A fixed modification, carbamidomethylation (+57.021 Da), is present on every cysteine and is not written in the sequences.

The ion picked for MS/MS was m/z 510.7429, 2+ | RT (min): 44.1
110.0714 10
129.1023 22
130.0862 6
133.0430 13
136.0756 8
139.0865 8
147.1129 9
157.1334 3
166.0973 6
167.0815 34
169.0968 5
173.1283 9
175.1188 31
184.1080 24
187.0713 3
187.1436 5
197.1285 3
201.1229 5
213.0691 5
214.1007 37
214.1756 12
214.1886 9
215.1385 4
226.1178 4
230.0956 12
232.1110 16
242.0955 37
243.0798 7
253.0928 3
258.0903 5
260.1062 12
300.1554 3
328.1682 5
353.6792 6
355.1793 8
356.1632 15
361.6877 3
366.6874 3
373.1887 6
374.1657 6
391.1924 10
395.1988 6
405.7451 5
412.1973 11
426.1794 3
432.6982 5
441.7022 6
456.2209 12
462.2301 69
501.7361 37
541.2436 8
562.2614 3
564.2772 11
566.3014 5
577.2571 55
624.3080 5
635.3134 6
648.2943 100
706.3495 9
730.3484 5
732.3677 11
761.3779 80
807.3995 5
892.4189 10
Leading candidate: QMIADASER
Confidence: high, 99%
Calculated mass: 1019.4706 Da
Cleavages seen: 7 of 8
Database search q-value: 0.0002
Precursor neutral mass: 1019.471 Da
Assignments:
ion	m/z
y1+	175.12
y3+	391.19
y4+	462.23
y5+	577.26
y6+	648.29
y7+	761.38
y8+	892.42
b2+	260.11
b3+	373.19
y3-NH3+	374.17
b2-H2O+	242.10
b2-NH3+	243.08
b3-H2O+	355.18
b3-NH3+	356.16
b5-H2O+	541.24
a2+	232.11
prec-H2O++	501.74
int AD	187.07
int IAD	300.16

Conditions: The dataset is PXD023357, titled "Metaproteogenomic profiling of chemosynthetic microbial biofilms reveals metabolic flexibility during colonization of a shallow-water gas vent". Sample details: organism: microbial mat metagenome (Epsilon- and Gammaproteobacteria); material: filamentous microbial biofilm; setting: shallow-water marine gas vent, about 3 m depth; extract: total protein, Laemmli buffer and urea, in-gel trypsin digest; method: label-free nanoLC-MS/MS, C18, Q Exactive HF, data-dependent acquisition. Digestion protease: trypsin.